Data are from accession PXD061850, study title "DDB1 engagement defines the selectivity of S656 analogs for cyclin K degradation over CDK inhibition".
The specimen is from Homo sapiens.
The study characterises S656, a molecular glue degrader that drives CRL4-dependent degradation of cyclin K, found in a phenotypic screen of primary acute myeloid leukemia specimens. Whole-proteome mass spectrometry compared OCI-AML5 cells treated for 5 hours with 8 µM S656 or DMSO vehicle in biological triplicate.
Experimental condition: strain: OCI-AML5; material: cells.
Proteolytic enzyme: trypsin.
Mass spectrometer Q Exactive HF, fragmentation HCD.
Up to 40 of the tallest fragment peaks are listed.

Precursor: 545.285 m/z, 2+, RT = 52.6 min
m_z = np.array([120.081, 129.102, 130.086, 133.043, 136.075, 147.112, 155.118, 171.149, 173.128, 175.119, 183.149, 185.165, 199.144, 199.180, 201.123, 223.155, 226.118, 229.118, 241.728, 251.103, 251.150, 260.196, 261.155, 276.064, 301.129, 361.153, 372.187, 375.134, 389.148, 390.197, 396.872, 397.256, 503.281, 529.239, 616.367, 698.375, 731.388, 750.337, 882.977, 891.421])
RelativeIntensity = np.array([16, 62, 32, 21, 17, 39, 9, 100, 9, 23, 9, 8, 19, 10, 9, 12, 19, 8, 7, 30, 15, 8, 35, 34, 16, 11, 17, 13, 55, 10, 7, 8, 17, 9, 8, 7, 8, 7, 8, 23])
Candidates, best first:
1. VVC[Carbamidomethyl]DLIENK (secure, 99%)
Mods: carbamidomethylation on C3; Chemical formula: C46H80N12O16S; Share of listed intensity explained: 59%; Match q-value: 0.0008; Protein match: Unconventional myosin-If (MYO1F, O00160); Species: Homo sapiens; Order taken from the database: none
Fragment assignments: y1-18 (129.102) | y1-17 (130.086) | Imm-C(cam) (133.043) | y1 (147.112) | a2 (171.149) | b2 (199.144) | y2 (261.155) | y3-18 (372.187) | internal-VC[Carbamidomethyl]D (375.134) | internal-C[Carbamidomethyl]DL (389.148) | y3 (390.197) | y4 (503.281) | y5 (616.367) | y6 (731.388) | y7 (891.421)